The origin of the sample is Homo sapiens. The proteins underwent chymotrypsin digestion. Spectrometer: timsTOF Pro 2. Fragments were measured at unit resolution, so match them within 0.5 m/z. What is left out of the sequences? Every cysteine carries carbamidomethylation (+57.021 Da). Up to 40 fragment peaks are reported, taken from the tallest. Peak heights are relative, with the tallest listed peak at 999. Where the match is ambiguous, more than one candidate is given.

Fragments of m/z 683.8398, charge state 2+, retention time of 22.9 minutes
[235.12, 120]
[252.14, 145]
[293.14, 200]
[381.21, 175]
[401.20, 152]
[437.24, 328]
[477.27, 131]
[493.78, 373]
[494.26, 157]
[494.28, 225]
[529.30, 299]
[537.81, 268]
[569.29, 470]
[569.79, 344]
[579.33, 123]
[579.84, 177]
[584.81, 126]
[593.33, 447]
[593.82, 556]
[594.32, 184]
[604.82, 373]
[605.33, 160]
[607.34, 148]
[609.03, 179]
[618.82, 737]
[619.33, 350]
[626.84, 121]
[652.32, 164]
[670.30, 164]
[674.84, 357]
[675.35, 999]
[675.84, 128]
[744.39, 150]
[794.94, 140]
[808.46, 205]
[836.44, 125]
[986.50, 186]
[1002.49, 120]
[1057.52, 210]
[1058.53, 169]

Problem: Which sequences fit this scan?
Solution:
* NHLELHELAQY, confident, 99%

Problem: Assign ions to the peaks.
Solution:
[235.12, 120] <b2-NH3>
[252.14, 145] <b2>
[293.14, 200] <y2-NH3>
[381.21, 175] <y3>
[401.20, 152] <?>
[437.24, 328] <y7++ or b7++>
[477.27, 131] <y4-NH3 or b4-NH3>
[493.78, 373] <b8++>
[494.26, 157] <y4 or b4>
[494.28, 225] <?>
[529.30, 299] <b9++>
[537.81, 268] <?>
[569.29, 470] <?>
[569.79, 344] <?>
[579.33, 123] <a5>
[579.84, 177] <?>
[584.81, 126] <?>
[593.33, 447] <b10++>
[593.82, 556] <?>
[594.32, 184] <?>
[604.82, 373] <?>
[605.33, 160] <y5-H2O>
[607.34, 148] <b5>
[609.03, 179] <?>
[618.82, 737] <?>
[619.33, 350] <?>
[626.84, 121] <y10++>
[652.32, 164] <?>
[670.30, 164] <?>
[674.84, 357] <precursor-H2O++>
[675.35, 999] <?>
[675.84, 128] <?>
[744.39, 150] <b6>
[794.94, 140] <?>
[808.46, 205] <?>
[836.44, 125] <?>
[986.50, 186] <b8>
[1002.49, 120] <y8>
[1057.52, 210] <b9>
[1058.53, 169] <b9 M+1>

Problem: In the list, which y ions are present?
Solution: y3, y8 and y10.

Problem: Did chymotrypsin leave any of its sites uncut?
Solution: The missed-cleavage count is 3, with no cut after L3, L5 and L8.